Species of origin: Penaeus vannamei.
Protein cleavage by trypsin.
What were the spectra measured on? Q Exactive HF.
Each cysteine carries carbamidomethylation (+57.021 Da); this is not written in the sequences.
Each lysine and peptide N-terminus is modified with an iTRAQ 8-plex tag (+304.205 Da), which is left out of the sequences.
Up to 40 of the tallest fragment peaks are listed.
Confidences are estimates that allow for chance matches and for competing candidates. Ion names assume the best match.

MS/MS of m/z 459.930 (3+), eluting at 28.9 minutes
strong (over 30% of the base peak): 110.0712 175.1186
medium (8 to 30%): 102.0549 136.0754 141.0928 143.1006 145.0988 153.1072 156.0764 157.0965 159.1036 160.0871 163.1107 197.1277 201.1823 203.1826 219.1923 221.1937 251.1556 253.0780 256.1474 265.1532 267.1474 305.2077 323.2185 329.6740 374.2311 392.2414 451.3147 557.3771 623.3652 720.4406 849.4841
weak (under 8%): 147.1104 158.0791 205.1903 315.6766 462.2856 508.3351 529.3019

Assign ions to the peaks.
y1 175.1186; y5 557.3771; y6 720.4406; y7 849.4841; b1 392.2414; b2 529.3019; b2(2+) 265.1532; b3(2+) 329.6740; b2-H2O(2+) 256.1474; imm(E) 102.0549; imm(H) 110.0712; imm(Y) 136.0754

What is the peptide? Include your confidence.
SHEYGIIVR (99%)

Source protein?
Contactin (C7M84_024079, A0A423U212), residues 192 to 200.

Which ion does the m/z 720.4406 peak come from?
Ion y6 is the peak at m/z 720.4406: the last 6 residues (YGIIVR), charge 1+.

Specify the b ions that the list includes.
b1, b2 and b3.